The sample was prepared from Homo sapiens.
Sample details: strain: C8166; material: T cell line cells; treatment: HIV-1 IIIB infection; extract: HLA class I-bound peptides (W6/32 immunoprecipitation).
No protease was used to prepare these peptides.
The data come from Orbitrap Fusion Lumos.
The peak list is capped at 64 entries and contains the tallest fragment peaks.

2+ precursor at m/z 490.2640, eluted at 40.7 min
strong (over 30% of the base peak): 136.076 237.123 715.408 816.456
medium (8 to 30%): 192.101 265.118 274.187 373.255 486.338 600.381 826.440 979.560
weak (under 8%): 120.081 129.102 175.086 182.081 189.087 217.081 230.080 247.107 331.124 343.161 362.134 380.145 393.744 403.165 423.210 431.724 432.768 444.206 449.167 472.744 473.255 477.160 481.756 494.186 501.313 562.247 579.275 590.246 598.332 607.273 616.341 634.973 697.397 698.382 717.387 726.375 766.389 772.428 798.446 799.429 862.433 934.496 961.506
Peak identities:
274.19  y2 +RV
373.26  y3 +V
486.34  y4 +L
600.38  y5 +N
715.41  y6 +D
816.46  y7 +T
265.12  b2 +YT
380.15  b3 +D
494.19  b4 +N
607.27  b5 +L
862.43  b7 +VR
431.72  b7^2+
697.40  y6-H2O
698.38  y6-NH3
798.45  y7-H2O
799.43  y7-NH3
247.11  b2-H2O
362.13  b3-H2O
477.16  b4-NH3
590.25  b5-NH3
423.21  b7-NH3^2+
237.12  a2
579.28  a5
189.09  internal TD-CO
217.08  internal TD
331.12  internal TDN
343.16  internal DNL
444.21  internal TDNL
136.08  Y immonium
Call: YTDNLVRV [0.99]
Formula: C43H70N12O14
Calculated mass: 978.5134 Da
Precursor error: +0.0 ppm
Backbone bonds with an ion: 7 of 7
Protein match: Small ribosomal subunit protein RACK1 (RACK1, P63244)
Protein positions: 302-309
Taxon: Homo sapiens
Precursor neutral mass: 978.513 Da